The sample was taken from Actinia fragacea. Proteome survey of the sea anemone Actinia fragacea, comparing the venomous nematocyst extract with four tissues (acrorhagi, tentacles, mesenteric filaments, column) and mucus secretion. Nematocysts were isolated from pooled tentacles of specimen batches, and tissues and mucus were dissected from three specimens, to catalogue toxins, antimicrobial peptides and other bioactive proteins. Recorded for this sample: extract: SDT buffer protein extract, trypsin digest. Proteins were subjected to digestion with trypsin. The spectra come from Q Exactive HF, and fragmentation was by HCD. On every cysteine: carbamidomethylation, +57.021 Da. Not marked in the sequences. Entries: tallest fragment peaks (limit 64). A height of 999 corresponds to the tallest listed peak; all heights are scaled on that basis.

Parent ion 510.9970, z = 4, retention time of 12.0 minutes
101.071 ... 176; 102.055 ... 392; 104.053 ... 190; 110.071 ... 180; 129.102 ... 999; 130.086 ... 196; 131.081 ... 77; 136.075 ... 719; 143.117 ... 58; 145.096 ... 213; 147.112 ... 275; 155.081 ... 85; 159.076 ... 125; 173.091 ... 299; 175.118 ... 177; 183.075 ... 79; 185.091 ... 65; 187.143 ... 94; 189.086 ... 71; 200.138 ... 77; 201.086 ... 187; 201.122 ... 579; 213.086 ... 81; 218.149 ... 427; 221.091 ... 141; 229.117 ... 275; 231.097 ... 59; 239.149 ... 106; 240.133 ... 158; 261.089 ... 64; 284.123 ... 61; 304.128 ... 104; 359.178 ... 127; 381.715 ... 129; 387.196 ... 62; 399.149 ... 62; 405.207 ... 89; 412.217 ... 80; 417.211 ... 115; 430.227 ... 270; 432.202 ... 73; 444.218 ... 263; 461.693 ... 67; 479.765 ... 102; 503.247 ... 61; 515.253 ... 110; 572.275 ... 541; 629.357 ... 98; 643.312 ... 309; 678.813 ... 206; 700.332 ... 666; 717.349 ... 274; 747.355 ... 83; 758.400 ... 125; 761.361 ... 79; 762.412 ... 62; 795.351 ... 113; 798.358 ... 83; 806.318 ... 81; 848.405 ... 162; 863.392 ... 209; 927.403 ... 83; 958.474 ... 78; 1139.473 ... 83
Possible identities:
#1 VEAEQKPN[Deamidated]GEAEEAKPDAK - good, 85%
#2 something unlisted - speculative, 15%
Precursor error: -2.9 ppm; Source protein: Synaptic vesicle membrane protein VAT-1 homolog (LOC116295166, A0A6P8I1L8); Measured neutral mass: 2039.959 Da
Explained peaks:
147.11 y1
218.15 y2
430.23 y4
629.36 y6
758.40 y7
958.47 y9
678.81 y13++
229.12 b2
129.10 y1-H2O
130.09 y1-NH3
200.14 y2-H2O
412.22 y4-H2O
201.12 a2
284.12 PDA internal
399.15 PN[Deamidated]GE internal
101.07 imm. Q
102.06 imm. E